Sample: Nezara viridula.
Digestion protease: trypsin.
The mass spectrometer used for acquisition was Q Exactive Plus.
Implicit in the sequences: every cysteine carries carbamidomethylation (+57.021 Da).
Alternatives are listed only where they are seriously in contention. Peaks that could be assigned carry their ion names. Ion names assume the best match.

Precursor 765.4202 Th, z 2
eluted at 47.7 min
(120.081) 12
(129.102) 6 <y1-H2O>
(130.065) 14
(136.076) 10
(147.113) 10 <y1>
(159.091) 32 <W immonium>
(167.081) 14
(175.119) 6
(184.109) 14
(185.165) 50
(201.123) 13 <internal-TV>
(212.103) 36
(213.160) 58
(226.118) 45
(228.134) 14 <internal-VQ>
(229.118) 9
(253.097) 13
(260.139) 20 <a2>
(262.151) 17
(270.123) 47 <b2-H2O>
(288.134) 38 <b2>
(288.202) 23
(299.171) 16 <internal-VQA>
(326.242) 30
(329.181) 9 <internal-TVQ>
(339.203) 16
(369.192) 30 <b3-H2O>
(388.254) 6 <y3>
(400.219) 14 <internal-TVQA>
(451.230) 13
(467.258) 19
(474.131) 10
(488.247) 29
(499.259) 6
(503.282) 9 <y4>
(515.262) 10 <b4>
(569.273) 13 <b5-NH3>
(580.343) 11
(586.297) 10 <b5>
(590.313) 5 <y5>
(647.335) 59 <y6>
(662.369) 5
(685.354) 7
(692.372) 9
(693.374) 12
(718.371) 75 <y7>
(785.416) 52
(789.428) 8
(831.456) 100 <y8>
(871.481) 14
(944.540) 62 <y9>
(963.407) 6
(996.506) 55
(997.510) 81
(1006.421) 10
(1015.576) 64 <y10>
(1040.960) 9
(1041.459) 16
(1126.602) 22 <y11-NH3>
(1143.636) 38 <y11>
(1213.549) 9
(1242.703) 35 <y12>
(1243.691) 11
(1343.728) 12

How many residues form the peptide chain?
The peptide is 14 residues long.

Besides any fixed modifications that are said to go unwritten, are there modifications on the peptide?
No, none to report.

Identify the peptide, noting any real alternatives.
WTVQAILAGSDQIK [almost certain]